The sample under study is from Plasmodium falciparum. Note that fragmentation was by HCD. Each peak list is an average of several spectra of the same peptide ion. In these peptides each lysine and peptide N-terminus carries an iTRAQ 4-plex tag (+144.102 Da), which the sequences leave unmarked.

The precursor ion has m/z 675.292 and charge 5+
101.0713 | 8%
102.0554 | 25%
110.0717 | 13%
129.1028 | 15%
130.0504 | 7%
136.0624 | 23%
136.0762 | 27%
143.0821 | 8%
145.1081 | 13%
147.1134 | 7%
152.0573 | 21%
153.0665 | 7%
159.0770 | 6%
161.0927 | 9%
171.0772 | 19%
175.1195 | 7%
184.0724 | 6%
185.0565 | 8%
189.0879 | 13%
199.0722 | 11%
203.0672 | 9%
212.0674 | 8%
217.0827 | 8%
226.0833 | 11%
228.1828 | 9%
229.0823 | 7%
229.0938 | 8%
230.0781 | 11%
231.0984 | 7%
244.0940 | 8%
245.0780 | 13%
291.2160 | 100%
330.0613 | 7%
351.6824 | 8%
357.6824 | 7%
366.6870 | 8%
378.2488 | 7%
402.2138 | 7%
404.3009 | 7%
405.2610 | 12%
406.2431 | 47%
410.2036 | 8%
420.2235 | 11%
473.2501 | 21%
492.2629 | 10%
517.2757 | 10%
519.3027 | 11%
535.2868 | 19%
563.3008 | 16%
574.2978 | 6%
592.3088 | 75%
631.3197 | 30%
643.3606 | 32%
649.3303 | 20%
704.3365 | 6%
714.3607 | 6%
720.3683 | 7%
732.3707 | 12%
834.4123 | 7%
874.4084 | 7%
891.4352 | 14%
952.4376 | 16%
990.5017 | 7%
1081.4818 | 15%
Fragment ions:
101.0713	imm. Q
102.0554	imm. E
143.0821	int AA
145.1081	intact tag
159.0770	int SA
161.0927	int TS-CO
171.0772	int TS-H2O
185.0565	int SD-H2O
189.0879	int TS
199.0722	int SE-H2O
203.0672	int SD
217.0827	int SE
231.0984	int TE
245.0780	int DE
291.2160	y1
351.6824	y5-H2O++
402.2138	b3-H2O
406.2431	y2
420.2235	b3
473.2501	b4-H2O
517.2757	y3-H2O
535.2868	y3
574.2978	y4-H2O
592.3088	y4
631.3197	b6-H2O
649.3303	b6
720.3683	y5
732.3707	b7-H2O
834.4123	y6
874.4084	y7-NH3
891.4352	y7
952.4376	b9
1081.4818	b10
Peptide call: STSAASTSDEIS(ph)GSEGPSTESTSTGNQGEDK
Estimated probability: 25%
Alternatives: STSAASTSDEISGS(ph)EGPSTESTSTGNQGEDK (20%); STSAASTSDEISGSEGPS(ph)TESTSTGNQGEDK (10%); STSAASTSDEISGSEGPSTES(ph)TSTGNQGEDK (10%)
Positional isomers that this scan does not fully resolve.